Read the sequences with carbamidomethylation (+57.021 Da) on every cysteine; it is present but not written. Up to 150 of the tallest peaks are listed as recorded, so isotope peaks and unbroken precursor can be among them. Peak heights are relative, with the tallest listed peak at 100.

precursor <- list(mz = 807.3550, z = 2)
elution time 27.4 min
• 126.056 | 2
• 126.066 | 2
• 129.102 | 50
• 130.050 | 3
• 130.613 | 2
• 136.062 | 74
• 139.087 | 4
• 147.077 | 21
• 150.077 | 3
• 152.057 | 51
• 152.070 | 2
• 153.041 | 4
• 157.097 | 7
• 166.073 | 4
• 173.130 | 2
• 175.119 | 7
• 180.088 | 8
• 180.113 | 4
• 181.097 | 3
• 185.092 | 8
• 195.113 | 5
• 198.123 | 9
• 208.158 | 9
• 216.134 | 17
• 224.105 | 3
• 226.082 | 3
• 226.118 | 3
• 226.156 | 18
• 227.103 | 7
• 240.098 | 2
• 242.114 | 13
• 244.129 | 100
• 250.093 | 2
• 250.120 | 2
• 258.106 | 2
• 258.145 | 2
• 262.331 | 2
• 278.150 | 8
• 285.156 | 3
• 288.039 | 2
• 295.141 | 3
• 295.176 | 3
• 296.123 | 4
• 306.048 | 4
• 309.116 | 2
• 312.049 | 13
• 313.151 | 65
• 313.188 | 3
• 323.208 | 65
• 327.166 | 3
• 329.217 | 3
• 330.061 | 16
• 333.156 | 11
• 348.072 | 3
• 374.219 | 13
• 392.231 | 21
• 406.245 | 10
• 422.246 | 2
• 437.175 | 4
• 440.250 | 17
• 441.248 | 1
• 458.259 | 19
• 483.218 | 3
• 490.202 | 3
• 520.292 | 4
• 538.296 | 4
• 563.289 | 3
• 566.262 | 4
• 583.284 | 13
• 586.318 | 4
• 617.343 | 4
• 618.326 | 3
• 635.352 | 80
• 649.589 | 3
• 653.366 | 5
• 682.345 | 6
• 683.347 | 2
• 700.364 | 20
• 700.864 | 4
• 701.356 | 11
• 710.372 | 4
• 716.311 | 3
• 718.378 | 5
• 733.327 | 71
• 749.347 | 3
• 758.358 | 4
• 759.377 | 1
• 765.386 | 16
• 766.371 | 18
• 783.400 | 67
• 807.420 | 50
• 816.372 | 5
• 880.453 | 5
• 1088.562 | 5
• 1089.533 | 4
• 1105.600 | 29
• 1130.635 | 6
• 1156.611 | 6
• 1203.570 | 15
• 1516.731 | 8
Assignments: 244.13 = y_2+ | 635.35 = y_6-H3PO4+ | 733.33 = y_6+ | 783.40 = b_7-H3PO4+ | 313.15 = y_3-H3PO4+ | 323.21 = internal PPK | 1105.60 = b_10-H3PO4+ | 147.08 = y_1+ | 700.36 = b_6+ | 458.26 = b_4+ | 226.16 = internal PK | 216.13 = internal SK | 440.25 = b_4-H2O+ | 1203.57 = b_10+ | 198.12 = internal SK-H2O | 227.10 = y_2-NH3+ | 682.35 = b_6-H2O+ | 880.45 = b_8-H3PO4+ | 816.37 = y_7-H3PO4+ | 195.11 = internal PP | 586.32 = b_5+ | 758.36 = precursor-H3PO4++ | 538.30 = y_5-H3PO4+ | 226.12 = y_2-H2O+ | 716.31 = y_6-NH3+ | 329.22 = b_3+ | 130.05 = y_1-NH3+ | 490.20 = internal PPKS[Phospho] | 258.15 = internal KE | 683.35 = b_6-H2O+ isotope | 173.13 = a_2+ | 240.10 = internal EQ-H2O | 258.11 = internal EQ | 441.25 = y_4-H3PO4+
Likeliest peptide: LSKEQNT[Phospho]PPKS[Phospho]PQ
How sure: 99%
Competing matches: n/a
Mods: phosphorylation on T7 and phosphorylation on S11; Formula: C62H106N18O28P2; Matched intensity: 54%; Bond coverage: 8 of 12; Organism: Mus musculus; Neutral mass: 1612.695 Da; Order not fixed by the main ion series: L1-K3, P8-K10

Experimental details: Material from Mus musculus was analysed. Enzymatic digestion was performed using trypsin. What were the spectra measured on? Q Exactive HF.